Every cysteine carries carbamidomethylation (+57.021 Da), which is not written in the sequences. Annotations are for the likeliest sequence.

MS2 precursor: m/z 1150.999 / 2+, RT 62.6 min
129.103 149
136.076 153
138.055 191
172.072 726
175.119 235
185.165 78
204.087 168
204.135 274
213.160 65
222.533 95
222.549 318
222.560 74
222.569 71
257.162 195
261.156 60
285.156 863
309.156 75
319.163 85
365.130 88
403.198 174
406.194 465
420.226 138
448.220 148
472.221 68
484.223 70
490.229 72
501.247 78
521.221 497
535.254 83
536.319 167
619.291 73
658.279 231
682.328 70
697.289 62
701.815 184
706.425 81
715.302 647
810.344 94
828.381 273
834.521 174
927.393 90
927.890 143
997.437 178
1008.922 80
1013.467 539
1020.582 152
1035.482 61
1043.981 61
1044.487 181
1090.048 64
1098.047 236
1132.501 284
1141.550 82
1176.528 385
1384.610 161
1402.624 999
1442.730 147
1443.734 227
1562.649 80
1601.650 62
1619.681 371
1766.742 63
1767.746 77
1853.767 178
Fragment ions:
ion	m/z
y2 +GK	204.135
y3 +D	319.163
y4 +S	406.194
y5 +N[Deamidated]	521.221
y6 +H	658.279
y7 +G	715.302
y8 +L	828.381
y10 +GQ	1013.467
y11 +Y	1176.528
y13 +PE	1402.624
y13^2+	701.815
y14 +C	1562.649
y15 +G	1619.681
y15^2+	810.344
y16 +F	1766.742
y17 +S	1853.767
y17^2+	927.393
y18^2+ +Y	1008.922
b2 +GN	172.072
b3 +L	285.156
b4 +Y	448.220
b5 +S	535.254
b6 +F	682.328
y1-18	129.103
y7-18	697.289
y13-18	1384.610
a3	257.162
a4	420.226
int(FGC)	365.130
Imm-Y	136.076
y17^2+ M+1	927.890
y16 M+1	1767.746
Proposed peptide: GNLYSFGCPEYGQLGHN[Deamidated]SDGK
Conf.: 99%
Chemical formula: C99H141N27O35S
From protein: Protein RCC2 (RCC2, Q9P258)
Residues: 273-293
Organism: Homo sapiens
Precursor neutral mass: 2299.983 Da
Order taken from the database: G1-N2, P9-E10, G12-Q13, G20-K21

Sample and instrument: Sample from Homo sapiens. Sample details: material: bladder tissue; method: LC-MS/MS, Q Exactive HF. Peptides were produced with trypsin as the protease. The fragmentation method was HCD.